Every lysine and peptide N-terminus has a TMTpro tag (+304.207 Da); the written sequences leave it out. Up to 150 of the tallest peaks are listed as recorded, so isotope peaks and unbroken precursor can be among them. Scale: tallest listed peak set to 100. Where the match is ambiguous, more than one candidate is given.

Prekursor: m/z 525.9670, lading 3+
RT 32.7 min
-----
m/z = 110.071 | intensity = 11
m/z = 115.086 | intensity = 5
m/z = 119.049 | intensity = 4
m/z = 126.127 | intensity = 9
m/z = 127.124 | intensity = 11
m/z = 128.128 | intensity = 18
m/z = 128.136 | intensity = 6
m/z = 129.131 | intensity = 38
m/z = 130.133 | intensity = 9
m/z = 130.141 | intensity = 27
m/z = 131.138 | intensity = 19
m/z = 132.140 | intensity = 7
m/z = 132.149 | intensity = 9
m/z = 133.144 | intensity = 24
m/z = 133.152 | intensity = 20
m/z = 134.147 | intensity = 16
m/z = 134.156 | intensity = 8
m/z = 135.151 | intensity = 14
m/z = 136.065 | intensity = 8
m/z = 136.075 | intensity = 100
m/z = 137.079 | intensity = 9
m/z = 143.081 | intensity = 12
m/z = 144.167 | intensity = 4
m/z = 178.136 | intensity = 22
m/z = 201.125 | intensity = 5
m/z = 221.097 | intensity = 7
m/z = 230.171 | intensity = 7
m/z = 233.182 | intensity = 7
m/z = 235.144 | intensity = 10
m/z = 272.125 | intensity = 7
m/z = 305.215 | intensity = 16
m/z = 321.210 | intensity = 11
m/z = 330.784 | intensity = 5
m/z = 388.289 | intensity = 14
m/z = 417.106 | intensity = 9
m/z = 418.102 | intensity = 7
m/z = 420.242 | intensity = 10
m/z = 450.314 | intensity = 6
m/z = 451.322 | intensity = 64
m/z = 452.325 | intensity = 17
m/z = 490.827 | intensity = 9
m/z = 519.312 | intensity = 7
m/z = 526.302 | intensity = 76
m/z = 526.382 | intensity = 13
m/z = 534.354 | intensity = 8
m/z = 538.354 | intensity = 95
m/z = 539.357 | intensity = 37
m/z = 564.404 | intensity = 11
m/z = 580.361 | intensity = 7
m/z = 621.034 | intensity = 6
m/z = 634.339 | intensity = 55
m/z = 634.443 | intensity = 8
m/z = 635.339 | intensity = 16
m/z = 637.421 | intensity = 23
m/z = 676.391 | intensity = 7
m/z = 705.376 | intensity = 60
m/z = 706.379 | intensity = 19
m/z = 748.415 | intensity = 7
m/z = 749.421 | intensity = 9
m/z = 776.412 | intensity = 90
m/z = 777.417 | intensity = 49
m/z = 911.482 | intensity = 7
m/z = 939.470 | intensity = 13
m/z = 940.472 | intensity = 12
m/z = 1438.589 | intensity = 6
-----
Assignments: 115.086: int. AA-CO, 126.127: tag reporter, 127.124: tag reporter, 128.128: tag reporter, 128.136: tag reporter, 129.131: tag reporter, 130.133: tag reporter, 130.141: tag reporter, 131.138: tag reporter, 132.140: tag reporter, 132.149: tag reporter, 133.144: tag reporter, 133.152: tag reporter, 134.147: tag reporter, 134.156: tag reporter, 135.151: tag reporter, 136.075: Y immonium, 137.079: Y immonium 13C, 143.081: int. AA, 305.215: whole tag, 420.242: b1, 451.322: y1, 452.325: y1 13C, 519.312: b2, 538.354: y2, 539.357: y2 13C, 634.339: b3, 635.339: b3 13C, 637.421: y3, 705.376: b4, 706.379: b4 13C, 748.415: a5, 776.412: b5, 777.417: b5 13C, 911.482: a6, 939.470: b6, 940.472: b6 13C
Match: DVDAAYVSK
ID confidence: secure
Molecular formula: C58[13C]14H116N12[15N]4O22; Mass error: -0.6 ppm; Bond coverage: 8 of 8; Source protein: Keratin, type II cytoskeletal 1b (KRT77, Q7Z794); Location: 274-282; Organism: Homo sapiens; Precursor neutral mass: 1574.879 Da; Order not shown by the fragments: none

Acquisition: Sample origin: Homo sapiens. The protease here was trypsin. These are HCD spectra acquired on Orbitrap Fusion Lumos.